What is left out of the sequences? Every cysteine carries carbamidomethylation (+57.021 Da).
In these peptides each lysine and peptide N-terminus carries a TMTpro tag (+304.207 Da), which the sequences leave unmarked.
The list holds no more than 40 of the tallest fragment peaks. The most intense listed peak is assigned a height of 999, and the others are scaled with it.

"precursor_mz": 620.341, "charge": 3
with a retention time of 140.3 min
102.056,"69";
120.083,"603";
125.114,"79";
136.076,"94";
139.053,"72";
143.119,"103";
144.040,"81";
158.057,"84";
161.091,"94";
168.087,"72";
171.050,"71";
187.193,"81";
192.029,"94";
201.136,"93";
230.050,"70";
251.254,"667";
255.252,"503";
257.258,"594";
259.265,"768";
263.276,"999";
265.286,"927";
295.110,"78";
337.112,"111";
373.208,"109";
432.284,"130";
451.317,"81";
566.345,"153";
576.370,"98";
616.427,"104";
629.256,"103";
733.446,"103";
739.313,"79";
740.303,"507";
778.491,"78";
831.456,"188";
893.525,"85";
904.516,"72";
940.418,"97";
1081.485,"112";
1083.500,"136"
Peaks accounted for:
740.303	b3
566.345	y2
1081.485	b6
893.525	y5
451.317	y1
778.491	y4
ID: CCDILDVLDK, very low, 35%

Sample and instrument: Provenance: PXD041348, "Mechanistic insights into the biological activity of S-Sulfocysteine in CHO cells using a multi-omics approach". Material from Cricetulus griseus was analysed. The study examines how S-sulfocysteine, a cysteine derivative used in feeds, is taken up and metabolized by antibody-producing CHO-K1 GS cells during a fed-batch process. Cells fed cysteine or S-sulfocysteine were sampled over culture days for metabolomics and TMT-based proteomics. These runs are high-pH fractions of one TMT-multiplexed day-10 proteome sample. The sample: run type: fraction series; strain: CHO-K1 GS; material: cells; extract: tryptic peptides, high pH reversed-phase fraction; fraction: fraction 2. The enzyme used for digestion was trypsin. Data acquired on timsTOF Pro.